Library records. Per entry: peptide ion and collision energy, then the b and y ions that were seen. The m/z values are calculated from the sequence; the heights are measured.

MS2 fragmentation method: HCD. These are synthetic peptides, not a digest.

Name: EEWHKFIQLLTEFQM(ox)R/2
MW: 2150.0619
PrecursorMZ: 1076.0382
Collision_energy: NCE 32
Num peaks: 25
175.119 27 y1
259.092 12 b2
445.172 9 b3
450.213 9 y3
582.231 76 b4
597.281 21 y4
710.326 100 b5
726.324 11 y5
785.427 11 y12++
827.372 34 y6
853.956 32 y13++
857.394 63 b6
940.456 30 y7
946.996 24 y14++
970.478 43 b7
1011.517 4 y15++
1053.540 26 y8
1098.537 16 b8
1181.598 49 y9
1211.621 12 b9
1294.682 35 y10
1324.705 5 b10
1425.753 4 b11
1441.751 44 y11
1569.846 20 y12

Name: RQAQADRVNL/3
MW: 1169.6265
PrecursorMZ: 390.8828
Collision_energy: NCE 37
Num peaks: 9
132.102 44 y1
285.167 100 b2
356.204 73 b3
413.718 37 b7++
484.263 21 b4
501.314 18 y4
616.341 25 y5
670.327 40 b6
687.378 57 y6

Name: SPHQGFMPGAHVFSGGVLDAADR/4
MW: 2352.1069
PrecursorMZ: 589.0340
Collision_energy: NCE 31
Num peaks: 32
175.119 17 y1
185.092 2 b2
290.146 6 y2
322.151 4 b3
330.669 9 y6++
361.183 22 y3
393.174 2 b7++
432.220 51 y4
450.210 3 b4
470.211 2 b9++
507.231 1 b5
532.245 5 b16+++
547.247 100 y5
554.275 1 y11++
565.268 2 b17+++
574.259 12 b11++
623.793 9 b12++
654.299 5 b6
660.331 32 y6
697.327 9 b13++
740.843 2 b14++
759.400 1 y7
769.354 4 b15++
784.894 5 y16++
797.865 41 b16++
847.399 20 b17++
850.415 1 y17++
873.442 1 y9
961.454 1 b19++
1010.451 2 b10
1147.510 1 b11
1246.579 1 b12

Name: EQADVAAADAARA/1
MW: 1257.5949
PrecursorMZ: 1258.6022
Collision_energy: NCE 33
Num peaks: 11
258.108 11 b2
317.193 20 y3
329.146 13 b3
388.230 100 y4
503.257 7 y5
614.278 9 b6
685.315 10 b7
815.437 73 y9
930.464 8 y10
1129.560 13 y12
1169.555 16 b12

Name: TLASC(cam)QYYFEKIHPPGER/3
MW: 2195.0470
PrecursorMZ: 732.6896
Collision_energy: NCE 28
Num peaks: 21
175.119 9 y1
215.139 55 b2
278.148 8 y5++
286.176 16 b3
346.677 3 y6++
373.208 4 b4
458.236 11 y4
467.267 7 y8++
555.289 67 y5
605.322 10 y10++
686.854 15 y11++
692.347 19 y6
768.386 24 y12++
805.432 11 y7
832.415 18 y13++
912.430 23 y14++
946.954 4 b16++
955.946 67 y15++
991.465 100 y16++
1062.569 5 y9
1209.637 5 y10

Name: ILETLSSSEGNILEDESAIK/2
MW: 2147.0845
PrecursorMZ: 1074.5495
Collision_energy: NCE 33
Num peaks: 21
147.113 17 y1
227.175 100 b2
260.197 20 y2
331.234 13 y3
356.218 33 b3
418.266 36 y4
457.266 53 b4
547.309 37 y5
570.350 11 b5
662.336 41 y6
791.378 49 y7
904.462 73 y8
1017.546 19 y9
1131.589 15 y10
1188.611 50 y11
1244.637 5 b12
1317.653 22 y12
1404.685 31 y13
1491.717 28 y14
1578.749 37 y15
1691.833 8 y16

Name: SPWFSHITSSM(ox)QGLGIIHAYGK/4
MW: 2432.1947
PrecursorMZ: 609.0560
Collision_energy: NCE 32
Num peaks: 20
147.113 33 y1
185.092 36 b2
204.134 30 y2
288.150 19 y5++
344.692 17 y6++
367.198 32 y3
371.171 21 b3
371.669 21 b6++
429.745 20 y8++
438.235 19 y4
514.798 22 y10++
575.294 48 y5
578.827 12 y11++
688.378 41 y6
750.377 13 y20+++
789.901 15 y15++
801.462 15 y7
858.483 100 y8
971.567 16 y9
1028.589 15 y10

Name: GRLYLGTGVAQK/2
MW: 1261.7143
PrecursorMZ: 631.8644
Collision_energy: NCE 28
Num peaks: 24
147.113 38 y1
214.130 5 b2
275.171 23 y2
327.214 2 b3
346.208 36 y3
409.730 12 b8++
445.277 16 y4
459.264 13 b9++
490.277 6 b4
494.782 7 b10++
502.298 7 y5
603.346 20 y6
603.354 20 y11++
603.361 20 b5
660.367 22 y7
660.383 22 b6
761.430 11 b7
773.452 10 y8
818.452 49 b8
917.520 73 b9
936.515 8 y9
988.557 100 b10
1049.599 11 y10
1116.616 60 b11